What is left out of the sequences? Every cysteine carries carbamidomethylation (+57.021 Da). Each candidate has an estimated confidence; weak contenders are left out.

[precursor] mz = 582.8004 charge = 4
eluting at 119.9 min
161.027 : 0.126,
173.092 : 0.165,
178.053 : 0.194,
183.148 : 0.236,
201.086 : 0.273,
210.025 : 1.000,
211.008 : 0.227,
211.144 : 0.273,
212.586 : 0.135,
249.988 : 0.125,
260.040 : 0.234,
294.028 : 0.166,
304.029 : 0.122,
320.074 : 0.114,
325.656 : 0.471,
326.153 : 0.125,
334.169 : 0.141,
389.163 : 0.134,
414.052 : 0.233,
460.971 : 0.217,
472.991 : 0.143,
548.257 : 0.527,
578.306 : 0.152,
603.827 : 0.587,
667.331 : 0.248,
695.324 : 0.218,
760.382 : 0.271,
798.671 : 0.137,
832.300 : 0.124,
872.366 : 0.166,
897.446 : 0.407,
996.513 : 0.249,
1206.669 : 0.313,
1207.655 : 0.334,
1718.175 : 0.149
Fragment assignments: 760.382: y6 | 897.446: y7 +H | 996.513: y8 +V | 603.827: y10 2+ +PL | 548.257: b5 | 695.324: b6 +F | 667.331: a6
Proposed peptide: GRYGNFQAEVPLVHYSSYLK - fairly high
Formula: C108H158N28O30; Calculated monoisotopic mass: 2327.1699 Da; Precursor mass error: +1.1 ppm; Explained intensity: 29%; Cleavages seen: 6 of 19; Stretches of unproven order: G1-N5, Q7-V10, P11-L12, Y15-K20

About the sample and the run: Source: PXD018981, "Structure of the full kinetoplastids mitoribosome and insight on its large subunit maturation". The study covers Leishmania tarentolae and Trypanosoma cruzi cruzi. For digestion, trypsin was used. Note that the instrument was Q Exactive.